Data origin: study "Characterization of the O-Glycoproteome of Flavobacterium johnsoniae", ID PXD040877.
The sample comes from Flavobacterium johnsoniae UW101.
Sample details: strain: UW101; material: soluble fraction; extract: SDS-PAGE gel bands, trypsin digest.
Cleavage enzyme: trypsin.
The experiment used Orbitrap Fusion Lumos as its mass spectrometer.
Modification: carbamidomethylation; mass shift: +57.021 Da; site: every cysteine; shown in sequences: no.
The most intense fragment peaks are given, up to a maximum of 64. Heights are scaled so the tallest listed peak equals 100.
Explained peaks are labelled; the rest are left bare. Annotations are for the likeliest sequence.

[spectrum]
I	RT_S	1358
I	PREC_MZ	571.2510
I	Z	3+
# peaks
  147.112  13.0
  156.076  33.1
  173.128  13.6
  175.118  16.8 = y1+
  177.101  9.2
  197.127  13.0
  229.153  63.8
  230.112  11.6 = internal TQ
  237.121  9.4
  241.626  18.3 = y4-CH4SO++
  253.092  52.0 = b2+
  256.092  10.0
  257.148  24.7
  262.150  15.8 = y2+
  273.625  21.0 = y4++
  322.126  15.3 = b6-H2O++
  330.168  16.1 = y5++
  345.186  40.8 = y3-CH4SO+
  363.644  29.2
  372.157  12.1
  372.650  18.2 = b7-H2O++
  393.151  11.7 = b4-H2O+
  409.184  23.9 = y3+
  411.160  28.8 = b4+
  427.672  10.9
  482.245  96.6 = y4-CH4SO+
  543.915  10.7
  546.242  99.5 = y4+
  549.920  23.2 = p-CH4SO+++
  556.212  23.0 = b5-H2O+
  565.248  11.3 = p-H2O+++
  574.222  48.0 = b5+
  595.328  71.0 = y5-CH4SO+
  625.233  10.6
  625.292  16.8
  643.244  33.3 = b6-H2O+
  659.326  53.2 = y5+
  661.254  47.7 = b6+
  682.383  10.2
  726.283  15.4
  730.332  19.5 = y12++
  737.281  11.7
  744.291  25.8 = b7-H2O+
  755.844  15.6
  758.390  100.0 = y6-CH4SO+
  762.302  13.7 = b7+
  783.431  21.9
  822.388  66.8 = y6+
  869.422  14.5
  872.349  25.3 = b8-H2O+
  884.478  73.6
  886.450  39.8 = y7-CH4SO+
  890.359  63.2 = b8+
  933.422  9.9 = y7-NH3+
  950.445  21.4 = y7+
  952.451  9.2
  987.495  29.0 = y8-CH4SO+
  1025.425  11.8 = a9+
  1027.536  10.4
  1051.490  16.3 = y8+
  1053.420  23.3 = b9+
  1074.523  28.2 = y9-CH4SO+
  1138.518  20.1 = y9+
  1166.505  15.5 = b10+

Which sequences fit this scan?
  HN[Deamidated]GTYSTQYLHM[Oxidation]SR | confident, 98%

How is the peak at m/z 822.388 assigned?
m/z: 822.388 | Ion: y6+ | Description: the last 6 residues (YLHMSR), charge 1+

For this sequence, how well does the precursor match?
Expected m/z 571.2546; deviation -6.3 ppm.

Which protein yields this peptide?
Peptidase subfamily M23B-like protein (Fjoh_0732, A5FM09), residues 315 to 328.